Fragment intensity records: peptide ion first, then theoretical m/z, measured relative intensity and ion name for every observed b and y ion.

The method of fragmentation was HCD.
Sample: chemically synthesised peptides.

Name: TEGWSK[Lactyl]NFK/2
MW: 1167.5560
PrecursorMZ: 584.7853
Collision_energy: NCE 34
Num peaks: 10
147.113 20 y1+
231.098 58 b2+
288.119 22 b3+
294.181 12 y2+
408.224 33 y3+
608.340 23 y4+
695.372 77 y5+
881.452 16 y6+
938.473 100 y7+
1067.516 6 y8+

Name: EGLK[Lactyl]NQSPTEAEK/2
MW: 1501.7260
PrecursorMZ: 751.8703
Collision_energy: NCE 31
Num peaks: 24
147.113 47 y1+
187.071 27 b2+
276.155 43 y2+
300.155 11 b3+
347.193 36 y3+
476.235 27 y4+
500.271 15 b4+
514.256 4 b9++
577.283 13 y5+
602.296 14 y10++
614.314 6 b5+
658.838 2 y11++
674.336 88 y6+
687.349 15 y12++
742.373 9 b6+
761.368 95 y7+
829.405 2 b7+
889.426 41 y8+
1003.469 100 y9+
1203.585 14 y10+
1227.585 1 b11+
1316.669 1 y11+
1356.628 1 b12+
1373.691 1 y12+

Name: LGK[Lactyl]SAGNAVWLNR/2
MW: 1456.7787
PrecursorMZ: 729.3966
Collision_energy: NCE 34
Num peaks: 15
171.113 16 b2+
175.119 50 y1+
289.162 11 y2+
371.229 36 b3+
402.246 16 y3+
458.261 4 b4+
588.325 45 y4+
687.394 21 y5+
758.431 13 y6+
872.474 12 y7+
929.495 56 y8+
1000.532 50 y9+
1087.564 100 y10+
1287.680 11 y11+
1344.702 7 y12+

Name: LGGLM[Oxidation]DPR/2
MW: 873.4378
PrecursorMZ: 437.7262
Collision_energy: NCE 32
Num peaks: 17
171.113 15 b2+
175.119 22 y1+
228.134 11 b3+
267.621 1 y4++
272.172 100 y2+
324.163 2 y5++
341.218 2 b4+
352.673 1 y6++
381.184 3 y7++
387.199 2 y3+
488.254 1 b5+
534.234 9 y4+
603.281 10 b6+
647.318 3 y5+
700.333 1 b7+
704.340 7 y6+
761.361 27 y7+

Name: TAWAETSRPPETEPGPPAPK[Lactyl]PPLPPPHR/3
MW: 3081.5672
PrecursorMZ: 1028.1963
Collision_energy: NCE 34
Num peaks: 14
175.119 86 y1+
302.172 12 y5++
455.767 45 y8++
506.283 21 y4+
603.336 87 y5+
604.351 40 y10++
736.922 35 y13++
813.473 34 y7+
813.959 17 y15++
903.432 40 b8+
910.526 100 y8+
1207.695 87 y10+
1375.784 16 y12+
1456.670 35 b13+

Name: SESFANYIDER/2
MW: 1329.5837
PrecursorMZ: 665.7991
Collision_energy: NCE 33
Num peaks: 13
175.119 32 y1+
217.082 73 b2+
304.114 31 b3+
304.162 90 y2+
419.188 21 y3+
522.219 3 b5+
532.273 34 y4+
695.336 38 y5+
799.326 2 b7+
809.379 73 y6+
880.416 100 y7+
1027.484 43 y8+
1114.516 87 y9+

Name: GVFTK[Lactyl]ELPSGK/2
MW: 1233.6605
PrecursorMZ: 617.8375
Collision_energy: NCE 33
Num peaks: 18
147.113 10 y1+
157.097 12 b2+
204.134 17 y2+
291.166 10 y3+
303.168 1 b5++
304.166 64 b3+
388.219 100 y4+
405.213 3 b4+
415.735 9 y7++
466.258 15 y8++
501.303 22 y5+
539.793 11 y9++
630.346 31 y6+
734.372 2 b6+
830.462 38 y7+
847.456 2 b7+
931.509 38 y8+
1078.578 22 y9+

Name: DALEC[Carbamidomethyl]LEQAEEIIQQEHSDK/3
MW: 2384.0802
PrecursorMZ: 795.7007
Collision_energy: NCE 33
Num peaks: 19
147.113 41 y1+
175.090 11 y3++
187.071 100 b2+
300.155 75 b3+
349.172 28 y3+
372.170 99 y6++
486.231 52 y4+
615.273 21 y5+
743.332 37 y6+
871.390 62 y7+
898.937 24 y15++
978.952 25 y16++
984.474 95 y8+
1043.473 21 y17++
1097.559 54 y9+
1226.601 47 y10+
1355.644 57 y11+
1426.681 53 y12+
1683.782 20 y14+

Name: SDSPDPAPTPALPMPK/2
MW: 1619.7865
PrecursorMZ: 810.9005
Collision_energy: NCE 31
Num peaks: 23
147.113 30 y1+
203.066 21 b2+
244.166 84 y2+
290.098 23 b3+
387.151 6 b4+
472.259 76 y4+
476.270 40 y9++
560.315 17 y11++
585.343 25 y5+
599.231 5 b6+
670.268 4 b7+
709.871 6 y14++
753.433 50 y7+
854.480 11 y8+
868.368 2 b9+
951.533 100 y9+
1022.570 18 y10+
1036.458 13 b11+
1119.623 71 y11+
1149.542 6 b12+
1234.650 22 y12+
1246.595 8 b13+
1331.703 9 y13+

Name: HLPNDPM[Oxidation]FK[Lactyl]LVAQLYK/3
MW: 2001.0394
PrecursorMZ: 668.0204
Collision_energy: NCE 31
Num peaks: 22
147.113 83 y1+
251.150 88 b2+
310.176 38 y2+
337.666 18 b6++
411.184 25 b7++
423.260 10 y3+
551.319 20 y4+
577.273 61 b5+
584.776 30 b9++
622.356 56 y5+
641.318 23 b10++
674.326 8 b6+
713.394 12 y11++
721.424 59 y6+
821.361 12 b7+
834.508 100 y7+
968.429 24 b8+
1034.625 24 y8+
1168.546 5 b9+
1181.693 22 y9+
1281.630 2 b10+
1328.728 3 y10+

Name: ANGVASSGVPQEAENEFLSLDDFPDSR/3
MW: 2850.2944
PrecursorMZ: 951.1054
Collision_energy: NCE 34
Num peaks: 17
175.119 41 y1+
186.087 12 b2+
243.109 20 b3+
262.151 100 y2+
342.177 15 b4+
377.178 6 y3+
474.231 47 y4+
621.299 76 y5+
644.300 7 b8+
736.326 29 y6+
743.368 20 b9+
842.378 7 y14++
851.353 43 y7+
964.437 28 y8+
1051.469 84 y9+
1164.553 42 y10+
1311.622 20 y11+